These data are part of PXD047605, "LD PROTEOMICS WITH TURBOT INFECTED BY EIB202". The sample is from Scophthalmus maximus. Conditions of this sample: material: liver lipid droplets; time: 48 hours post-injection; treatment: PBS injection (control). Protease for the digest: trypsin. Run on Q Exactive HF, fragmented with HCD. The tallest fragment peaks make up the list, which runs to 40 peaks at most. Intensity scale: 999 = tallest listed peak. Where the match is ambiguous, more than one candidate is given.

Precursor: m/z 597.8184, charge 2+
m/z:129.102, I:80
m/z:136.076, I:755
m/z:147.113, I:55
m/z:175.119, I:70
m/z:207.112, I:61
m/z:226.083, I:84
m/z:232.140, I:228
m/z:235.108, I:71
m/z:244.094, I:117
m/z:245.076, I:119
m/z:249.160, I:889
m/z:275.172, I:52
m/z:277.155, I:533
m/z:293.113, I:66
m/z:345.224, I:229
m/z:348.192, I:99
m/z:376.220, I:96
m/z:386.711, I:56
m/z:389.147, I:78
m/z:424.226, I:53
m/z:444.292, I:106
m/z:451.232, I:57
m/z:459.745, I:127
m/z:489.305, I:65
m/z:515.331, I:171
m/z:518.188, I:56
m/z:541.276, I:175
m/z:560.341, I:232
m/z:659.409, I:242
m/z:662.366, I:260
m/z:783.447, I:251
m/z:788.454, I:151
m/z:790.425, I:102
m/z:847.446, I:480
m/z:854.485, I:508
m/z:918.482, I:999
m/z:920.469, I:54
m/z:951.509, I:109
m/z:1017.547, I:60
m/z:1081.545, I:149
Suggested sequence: IYAGQM[+15.9949]AVLGR (99%)
Formula: C52H87N15O15S; Calculated monoisotopic mass: 1193.6227 Da; Precursor error: -0.4 ppm; Matched intensity: 79%; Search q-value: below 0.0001; Species: Scophthalmus maximus; Observed mass: 1193.622 Da; Order not shown by the fragments: none
Fragment assignments:
- 175.119: y1
- 232.140: y2
- 345.224: y3
- 444.292: y4
- 515.331: y5
- 662.366: y6
- 790.425: y7
- 847.446: y8
- 424.226: y8 2+
- 918.482: y9
- 459.745: y9 2+
- 1081.545: y10
- 541.276: y10 2+
- 277.155: b2
- 348.192: b3
- 783.447: y8-CH4SO
- 854.485: y9-CH4SO
- 451.232: y9-NH3 2+
- 1017.547: y10-CH4SO
- 249.160: a2
- 207.112: internal YA-CO
- 235.108: internal YA
- 136.076: Imm-Y
Likely co-fragmented peptide: ENYEVALTQK (2+, m/z 597.80): y1 147.113, b2 244.094, y2 275.172, y3 376.220, y4 489.305, y5 560.341, y6 659.409, y7 788.454, y8 951.509